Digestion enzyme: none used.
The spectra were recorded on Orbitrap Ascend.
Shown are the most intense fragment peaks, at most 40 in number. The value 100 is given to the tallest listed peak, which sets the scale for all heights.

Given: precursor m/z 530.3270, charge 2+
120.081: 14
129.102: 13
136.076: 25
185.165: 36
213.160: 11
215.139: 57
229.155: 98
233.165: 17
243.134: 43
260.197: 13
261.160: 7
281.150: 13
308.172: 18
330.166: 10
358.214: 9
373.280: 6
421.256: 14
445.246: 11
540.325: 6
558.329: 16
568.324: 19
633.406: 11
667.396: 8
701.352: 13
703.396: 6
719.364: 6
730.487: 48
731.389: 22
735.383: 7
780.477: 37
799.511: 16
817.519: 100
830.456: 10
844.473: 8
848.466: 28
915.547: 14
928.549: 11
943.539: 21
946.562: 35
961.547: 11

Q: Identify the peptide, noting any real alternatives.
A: IESPLFLKL, probability 99%

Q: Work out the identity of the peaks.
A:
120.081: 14 [immonium F]
129.102: 13 [none]
136.076: 25 [none]
185.165: 36 [none]
213.160: 11 [none]
215.139: 57 [a2]
229.155: 98 [none]
233.165: 17 [internal-LF-CO]
243.134: 43 [b2]
260.197: 13 [y2]
261.160: 7 [internal-LF]
281.150: 13 [none]
308.172: 18 [none]
330.166: 10 [b3]
358.214: 9 [internal-PLF]
373.280: 6 [y3]
421.256: 14 [none]
445.246: 11 [internal-SPLF]
540.325: 6 [none]
558.329: 16 [none]
568.324: 19 [none]
633.406: 11 [none]
667.396: 8 [none]
701.352: 13 [none]
703.396: 6 [none]
719.364: 6 [none]
730.487: 48 [y6]
731.389: 22 [none]
735.383: 7 [none]
780.477: 37 [none]
799.511: 16 [y7-H2O]
817.519: 100 [y7]
830.456: 10 [none]
844.473: 8 [none]
848.466: 28 [none]
915.547: 14 [none]
928.549: 11 [b8]
943.539: 21 [none]
946.562: 35 [y8]
961.547: 11 [none]
Likely interfering peptide: VLLGHIFYV (2+, m/z 530.81): 213.160 is b2 | 281.150 is y2 | 633.406 is b6 | 735.383 is y6 | 780.477 is b7 | 848.466 is y7 | 943.539 is b8 | 961.547 is y8